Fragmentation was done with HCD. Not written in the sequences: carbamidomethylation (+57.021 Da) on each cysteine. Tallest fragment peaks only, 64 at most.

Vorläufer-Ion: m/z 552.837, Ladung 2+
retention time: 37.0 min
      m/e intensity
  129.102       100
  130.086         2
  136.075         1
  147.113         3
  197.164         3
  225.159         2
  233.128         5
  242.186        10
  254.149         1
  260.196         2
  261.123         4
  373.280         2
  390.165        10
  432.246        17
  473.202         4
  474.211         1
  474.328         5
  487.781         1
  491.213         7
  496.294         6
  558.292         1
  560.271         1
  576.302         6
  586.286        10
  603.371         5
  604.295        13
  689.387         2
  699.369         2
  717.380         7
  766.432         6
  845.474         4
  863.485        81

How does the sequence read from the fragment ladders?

Charge 2+ and m/z 552.837 put the neutral mass of the precursor at 1103.659 Da.

y series read C-terminus first; origin at water plus a proton (19.018):
y1 147.113: +128.095 = K
y2 260.196: +113.083 = L/I
y3 373.280: +113.084 = L/I
y4 474.328: +101.048 = T
y5 603.371: +129.043 = possibly E
y6 766.432: +163.061 = Y
y7 863.485: +97.053 = P
What is left from the last y ion to MH+: 241.18 = maybe K + L/I; order not shown

Starting from a proton (1.007), the b series reads from the N-terminus:
b2 242.186: +241.179 = maybe K + L/I; order not shown
b? 845.474: +603.288 = an unresolved gap
How far from the last b ion to MH+ minus water? 241.18 = maybe K + L/I; order not shown

The steps fix <241.179>PY<129.043>TLLK, where a mass stands for residues that they leave open. I and L are not distinguished.

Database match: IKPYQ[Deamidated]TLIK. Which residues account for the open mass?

241.179: IK, 241.179 by calculation
129.043: Q[Deamidated], 129.043 by calculation
The whole peptide comes to 1103.659 Da, against 1103.659 measured.

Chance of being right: 99%
Peak labels: 129.102 is y1-H2O, 130.086 is y1-NH3, 136.075 is immonium Y, 147.113 is y1, 225.159 is b2-NH3, 233.128 is internal PY-CO, 242.186 is b2, 260.196 is y2, 261.123 is internal PY, 373.280 is y3, 390.165 is internal PYQ[Deamidated], 432.246 is y7 2+, 474.328 is y4, 487.781 is y8-NH3 2+, 491.213 is internal PYQ[Deamidated]T, 496.294 is y8 2+, 603.371 is y5, 604.295 is internal PYQ[Deamidated]TL, 717.380 is internal PYQ[Deamidated]TLI, 766.432 is y6, 845.474 is b7, 863.485 is y7